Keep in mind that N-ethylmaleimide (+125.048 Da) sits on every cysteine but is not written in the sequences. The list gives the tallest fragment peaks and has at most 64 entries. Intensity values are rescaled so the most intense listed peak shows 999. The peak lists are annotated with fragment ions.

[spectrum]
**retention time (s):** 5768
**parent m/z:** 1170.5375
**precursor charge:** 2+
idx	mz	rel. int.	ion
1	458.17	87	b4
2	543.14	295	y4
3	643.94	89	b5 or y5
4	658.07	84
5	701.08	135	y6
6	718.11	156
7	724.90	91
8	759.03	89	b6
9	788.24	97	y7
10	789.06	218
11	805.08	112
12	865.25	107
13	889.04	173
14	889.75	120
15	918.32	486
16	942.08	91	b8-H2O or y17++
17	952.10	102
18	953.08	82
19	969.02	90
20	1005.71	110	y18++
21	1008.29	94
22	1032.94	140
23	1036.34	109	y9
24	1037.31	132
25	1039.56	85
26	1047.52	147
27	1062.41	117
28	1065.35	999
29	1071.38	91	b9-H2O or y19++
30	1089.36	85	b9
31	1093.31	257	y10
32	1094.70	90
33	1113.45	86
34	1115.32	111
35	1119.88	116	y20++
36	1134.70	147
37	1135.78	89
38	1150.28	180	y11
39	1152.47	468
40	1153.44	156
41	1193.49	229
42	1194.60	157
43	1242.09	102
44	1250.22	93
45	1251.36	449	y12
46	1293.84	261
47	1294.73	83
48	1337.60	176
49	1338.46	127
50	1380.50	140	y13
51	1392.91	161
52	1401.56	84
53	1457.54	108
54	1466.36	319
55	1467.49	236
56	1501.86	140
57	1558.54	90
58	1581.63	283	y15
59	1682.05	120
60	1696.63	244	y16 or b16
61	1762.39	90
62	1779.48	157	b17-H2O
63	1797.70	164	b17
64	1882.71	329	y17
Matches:
  TPMQWDNSETGGFTSGTPWLK	firm, 99%
PTMs: none | Precursor mass error: +3.2 ppm | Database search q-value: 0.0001 | Measured neutral mass: 2339.060 Da | Order not shown by the fragments: P2-M3, W5-D6, N7-S8, F13-T14, G16-T17, P18-K21

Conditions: The digest was prepared with trypsin. Tandem mass spectra were obtained on Orbitrap Fusion Lumos by means of CID fragmentation. MS2 resolution: low (0.5 m/z tolerance).